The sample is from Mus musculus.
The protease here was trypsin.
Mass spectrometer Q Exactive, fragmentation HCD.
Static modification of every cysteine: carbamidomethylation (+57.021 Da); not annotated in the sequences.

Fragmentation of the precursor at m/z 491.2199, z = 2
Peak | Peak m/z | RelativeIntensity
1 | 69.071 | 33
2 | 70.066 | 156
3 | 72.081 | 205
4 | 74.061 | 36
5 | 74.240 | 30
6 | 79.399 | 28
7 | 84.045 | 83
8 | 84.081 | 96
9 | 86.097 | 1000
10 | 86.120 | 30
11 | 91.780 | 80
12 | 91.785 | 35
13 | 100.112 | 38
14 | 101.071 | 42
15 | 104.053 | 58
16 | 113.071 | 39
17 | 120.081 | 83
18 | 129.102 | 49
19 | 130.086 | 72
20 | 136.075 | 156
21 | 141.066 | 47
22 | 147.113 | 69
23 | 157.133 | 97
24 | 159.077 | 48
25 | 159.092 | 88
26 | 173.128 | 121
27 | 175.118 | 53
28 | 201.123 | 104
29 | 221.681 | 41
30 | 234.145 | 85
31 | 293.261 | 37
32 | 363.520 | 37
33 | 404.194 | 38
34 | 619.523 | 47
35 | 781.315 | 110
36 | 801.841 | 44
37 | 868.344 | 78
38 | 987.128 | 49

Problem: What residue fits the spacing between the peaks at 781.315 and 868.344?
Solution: Gap of 87.029 observed, consistent with residue mass 87.032 for serine (S).

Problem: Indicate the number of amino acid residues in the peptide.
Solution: The peptide has 8 residues.

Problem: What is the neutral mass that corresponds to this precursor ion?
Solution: It comes to 980.425 Da, via (m/z − 1.00728) × 2.

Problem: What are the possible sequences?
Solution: ISWDMDSK (prob. 98%)

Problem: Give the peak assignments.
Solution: {"147.113": "y1", "234.145": "y2", "781.315": "y6", "868.344": "y7", "201.123": "b2", "129.102": "y1-H2O", "130.086": "y1-NH3", "173.128": "a2", "84.081": "imm(K-NH3)", "86.097": "imm(L/I)", "104.053": "imm(M)", "159.092": "imm(W)"}

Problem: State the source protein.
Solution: Phytanoyl-CoA hydroxylase-interacting protein-like (Phyhipl, Q8BGT8), residues 67 to 74.